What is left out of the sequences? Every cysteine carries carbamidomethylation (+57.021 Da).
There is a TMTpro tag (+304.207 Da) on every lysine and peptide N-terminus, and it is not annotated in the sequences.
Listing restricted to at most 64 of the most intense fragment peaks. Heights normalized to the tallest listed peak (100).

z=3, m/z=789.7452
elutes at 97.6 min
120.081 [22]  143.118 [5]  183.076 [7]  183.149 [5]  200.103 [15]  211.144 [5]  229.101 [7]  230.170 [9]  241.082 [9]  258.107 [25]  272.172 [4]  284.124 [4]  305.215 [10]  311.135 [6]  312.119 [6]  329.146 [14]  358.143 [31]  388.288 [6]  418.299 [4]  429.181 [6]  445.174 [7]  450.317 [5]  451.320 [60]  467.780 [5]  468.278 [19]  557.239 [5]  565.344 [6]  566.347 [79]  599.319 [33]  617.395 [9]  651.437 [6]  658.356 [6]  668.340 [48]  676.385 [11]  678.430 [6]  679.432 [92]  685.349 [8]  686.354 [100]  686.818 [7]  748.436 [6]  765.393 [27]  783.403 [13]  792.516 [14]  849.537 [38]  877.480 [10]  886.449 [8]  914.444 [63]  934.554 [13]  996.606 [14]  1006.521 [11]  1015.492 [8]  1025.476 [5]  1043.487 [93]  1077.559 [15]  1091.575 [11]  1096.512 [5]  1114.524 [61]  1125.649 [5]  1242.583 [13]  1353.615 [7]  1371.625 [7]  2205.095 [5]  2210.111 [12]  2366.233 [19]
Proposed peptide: YMSPMEAQEFGILDK, probability 99%
Modified residues: only the fixed ones | Chemical formula: C94[13C]14H169N19[15N]4O31S2 | Theoretical neutral mass: 2366.2147 Da | Precursor mass error: -0.4 ppm | Explained intensity: 81% | Bond coverage: 14 of 14 | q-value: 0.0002 | Protein match: ATP-dependent Clp protease proteolytic subunit (Clpp, A6KQT9) | Protein positions: 286-300 | Precursor neutral mass: 2366.214 Da | Residues whose order the peaks leave open: none
Assignments:
451.320	y1 +K
566.347	y2 +D
679.432	y3 +L
792.516	y4 +I
849.537	y5 +G
996.606	y6 +F
1125.649	y7 +E
468.278	b1 +Y
599.319	b2 +M
686.354	b3 +S
783.403	b4 +P
914.444	b5 +M
1043.487	b6 +E
1114.524	b7 +A
1242.583	b8 +Q
1371.625	b9 +E
668.340	b3-H2O
765.393	b4-H2O
1025.476	b6-H2O
1096.512	b7-H2O
1353.615	b9-H2O
658.356	a3
886.449	a5
1015.492	a6
200.103	int AQ
229.101	int PM
258.107	int QE
311.135	int EAQ-H2O
329.146	int EAQ
358.143	int PME
429.181	int PMEA
445.174	int SPME
557.239	int PMEAQ
120.081	immonium F
305.215	whole tag

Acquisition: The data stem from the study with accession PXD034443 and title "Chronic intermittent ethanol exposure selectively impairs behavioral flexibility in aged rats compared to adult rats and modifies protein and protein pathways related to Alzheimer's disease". The sample originates from Rattus norvegicus. Experimental condition: material: hippocampus; time: young adult (8 weeks old at start); tmt mix: ethanol gavage and water gavage rats; fraction: 2. The peptides come from proteins digested with trypsin. The instrument in this experiment was Q Exactive HF.